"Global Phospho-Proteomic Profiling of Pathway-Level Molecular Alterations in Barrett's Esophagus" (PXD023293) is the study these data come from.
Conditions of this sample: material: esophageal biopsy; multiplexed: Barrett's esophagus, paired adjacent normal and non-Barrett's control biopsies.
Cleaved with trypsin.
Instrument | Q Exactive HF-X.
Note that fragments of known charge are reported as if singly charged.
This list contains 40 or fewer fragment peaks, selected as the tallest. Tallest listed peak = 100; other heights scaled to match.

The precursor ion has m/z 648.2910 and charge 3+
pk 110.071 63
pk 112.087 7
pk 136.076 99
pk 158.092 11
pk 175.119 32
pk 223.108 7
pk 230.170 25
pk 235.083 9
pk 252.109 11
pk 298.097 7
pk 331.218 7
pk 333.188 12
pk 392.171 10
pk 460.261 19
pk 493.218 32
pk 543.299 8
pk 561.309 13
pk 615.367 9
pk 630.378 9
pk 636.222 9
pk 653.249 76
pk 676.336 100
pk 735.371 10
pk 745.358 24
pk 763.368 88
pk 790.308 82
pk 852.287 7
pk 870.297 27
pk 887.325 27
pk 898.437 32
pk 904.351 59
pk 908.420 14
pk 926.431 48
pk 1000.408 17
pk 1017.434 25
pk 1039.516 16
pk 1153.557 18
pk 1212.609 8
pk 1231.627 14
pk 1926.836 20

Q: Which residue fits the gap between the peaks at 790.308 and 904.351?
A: The difference is 114.043, which corresponds to asparagine (N), residue mass 114.043.

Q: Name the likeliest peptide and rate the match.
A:
1. [+229.1629]-TETDSYLNHC[+57.0215]C[+57.0215]GTR (high, 99%)

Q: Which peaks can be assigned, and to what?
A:
immonium H	110.071
immonium R-NH3	112.087
immonium Y	136.076
y(1)-NH3	158.092
y(1)	175.119
tag ion	230.170
int(NH)	252.109
int(HC[+57.0215])	298.097
b(1)	331.218
y(3)	333.188
b(2)	460.261
y(4)	493.218
b(3)-H2O	543.299
b(3)	561.309
y(5)-NH3	636.222
y(5)	653.249
b(4)	676.336
a(5)	735.371
b(5)-H2O	745.358
b(5)	763.368
y(6)	790.308
y(7)-NH3	887.325
a(6)	898.437
y(7)	904.351
b(6)-H2O	908.420
b(6)	926.431
y(8)-NH3	1000.408
y(8)	1017.434
b(7)	1039.516
b(8)	1153.557

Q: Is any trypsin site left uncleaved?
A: It has none.

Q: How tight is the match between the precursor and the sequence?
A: The calculated m/z equals 648.2910; accordingly, the error equals 0.0 ppm.